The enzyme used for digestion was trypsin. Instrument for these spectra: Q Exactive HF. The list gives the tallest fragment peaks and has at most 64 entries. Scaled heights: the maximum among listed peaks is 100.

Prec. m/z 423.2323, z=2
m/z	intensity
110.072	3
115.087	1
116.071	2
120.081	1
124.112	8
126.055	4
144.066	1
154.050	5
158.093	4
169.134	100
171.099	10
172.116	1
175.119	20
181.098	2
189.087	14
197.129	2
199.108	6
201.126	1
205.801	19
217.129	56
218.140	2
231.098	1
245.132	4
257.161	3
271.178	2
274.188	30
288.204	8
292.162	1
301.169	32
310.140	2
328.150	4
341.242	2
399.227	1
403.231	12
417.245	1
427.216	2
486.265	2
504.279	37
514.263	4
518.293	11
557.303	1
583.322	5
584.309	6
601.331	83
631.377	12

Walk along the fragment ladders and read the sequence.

The 2+ precursor at m/z 423.2323 corresponds to a neutral mass of 844.450 Da.

y ions: C-terminus first, starting mass water plus a proton (19.018):
y1 175.119: +156.101 = R
y2 274.188: +99.069 = V
y3 403.231: +129.043 = E
y4 504.279: +101.048 = T
y5 601.331: +97.052 = P
From the final y ion to the full peptide (MH+): 244.13 = a gap, perhaps F + P, or L/I + M

These singly charged ions give only part of the sequence: <244.13>PTEVR.

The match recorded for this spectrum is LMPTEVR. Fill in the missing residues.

244.13: LM, 244.125 by calculation
Its calculated mass is 844.448 Da, and the precursor gives 844.450.

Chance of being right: 0.99
Identified fragments: 175.119 (y1), 274.188 (y2), 403.231 (y3), 504.279 (y4), 601.331 (y5), 301.169 (y5^2+), 245.132 (b2), 158.093 (y1-17), 257.161 (y2-17), 486.265 (y4-18), 583.322 (y5-18), 584.309 (y5-17), 292.162 (y5-18^2+), 181.098 (int(PT-18)), 199.108 (int(PT)), 231.098 (int(TE)), 310.140 (int(PTE-18)), 328.150 (int(PTE)), 427.216 (int(PTEV))